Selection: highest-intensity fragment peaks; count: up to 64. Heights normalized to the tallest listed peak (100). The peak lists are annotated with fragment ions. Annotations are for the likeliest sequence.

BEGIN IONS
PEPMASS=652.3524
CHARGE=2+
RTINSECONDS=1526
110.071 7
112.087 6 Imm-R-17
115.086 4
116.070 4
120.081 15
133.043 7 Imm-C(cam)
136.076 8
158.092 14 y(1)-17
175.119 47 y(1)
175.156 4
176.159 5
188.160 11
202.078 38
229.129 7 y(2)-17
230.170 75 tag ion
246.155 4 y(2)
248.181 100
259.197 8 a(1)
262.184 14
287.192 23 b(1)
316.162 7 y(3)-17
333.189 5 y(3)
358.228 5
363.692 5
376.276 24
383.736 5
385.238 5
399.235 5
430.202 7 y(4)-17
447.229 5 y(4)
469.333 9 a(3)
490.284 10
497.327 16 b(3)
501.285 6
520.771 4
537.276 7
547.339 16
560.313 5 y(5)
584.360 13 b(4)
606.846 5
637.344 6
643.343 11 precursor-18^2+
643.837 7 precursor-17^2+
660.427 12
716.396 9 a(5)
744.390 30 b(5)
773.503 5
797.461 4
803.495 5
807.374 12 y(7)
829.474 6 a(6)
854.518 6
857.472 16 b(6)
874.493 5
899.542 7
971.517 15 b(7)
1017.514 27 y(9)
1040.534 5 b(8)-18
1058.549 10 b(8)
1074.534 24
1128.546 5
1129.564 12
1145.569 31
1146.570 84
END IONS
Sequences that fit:
#1 [TMT6plex]-GPLSC[Carbamidomethyl]LNSAR	near certain, 99%
Theoretical neutral mass: 1302.6917 Da; Precursor mass error: -1.1 ppm; Share of listed intensity explained: 44%; Residues whose order the peaks leave open: P2-L3

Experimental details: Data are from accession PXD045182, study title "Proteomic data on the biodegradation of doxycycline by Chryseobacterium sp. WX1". Organism(s): Chryseobacterium sp. P567. Sample details: strain: WX1; material: cells; time: 24 h; medium: doxycycline degradation medium. Digestion protease: trypsin. Which instrument and fragmentation? Orbitrap Exploris 480 and HCD.